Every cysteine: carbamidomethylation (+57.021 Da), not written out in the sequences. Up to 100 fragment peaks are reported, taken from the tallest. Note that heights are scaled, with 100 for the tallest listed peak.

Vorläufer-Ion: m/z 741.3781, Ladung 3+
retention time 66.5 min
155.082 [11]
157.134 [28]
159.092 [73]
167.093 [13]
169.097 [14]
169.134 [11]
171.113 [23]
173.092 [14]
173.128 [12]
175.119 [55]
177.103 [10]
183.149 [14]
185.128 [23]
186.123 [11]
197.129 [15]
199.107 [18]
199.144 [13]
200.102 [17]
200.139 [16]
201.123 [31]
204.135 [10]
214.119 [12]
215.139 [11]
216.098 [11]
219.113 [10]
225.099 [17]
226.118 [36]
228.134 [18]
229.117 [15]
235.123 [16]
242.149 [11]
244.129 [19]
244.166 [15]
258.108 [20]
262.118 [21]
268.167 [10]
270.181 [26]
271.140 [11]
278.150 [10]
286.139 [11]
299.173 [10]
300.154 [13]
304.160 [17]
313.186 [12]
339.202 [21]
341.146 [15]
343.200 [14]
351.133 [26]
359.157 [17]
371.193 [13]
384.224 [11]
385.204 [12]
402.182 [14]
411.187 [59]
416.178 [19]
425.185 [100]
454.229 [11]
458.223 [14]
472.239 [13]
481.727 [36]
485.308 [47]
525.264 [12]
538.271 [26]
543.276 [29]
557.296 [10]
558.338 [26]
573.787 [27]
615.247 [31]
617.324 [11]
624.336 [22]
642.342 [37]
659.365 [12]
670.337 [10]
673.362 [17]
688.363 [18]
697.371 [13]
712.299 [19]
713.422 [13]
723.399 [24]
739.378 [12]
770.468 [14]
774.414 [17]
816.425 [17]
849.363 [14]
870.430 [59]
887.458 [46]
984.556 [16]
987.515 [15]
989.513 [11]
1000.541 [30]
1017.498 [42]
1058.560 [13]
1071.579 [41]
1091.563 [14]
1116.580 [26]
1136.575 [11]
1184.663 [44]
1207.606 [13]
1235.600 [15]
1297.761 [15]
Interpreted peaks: no assignments
Potential peptides: no reliable match

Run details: organism=Escherichia coli. The protease here was trypsin. Fragmentation by HCD; spectra measured on Q Exactive.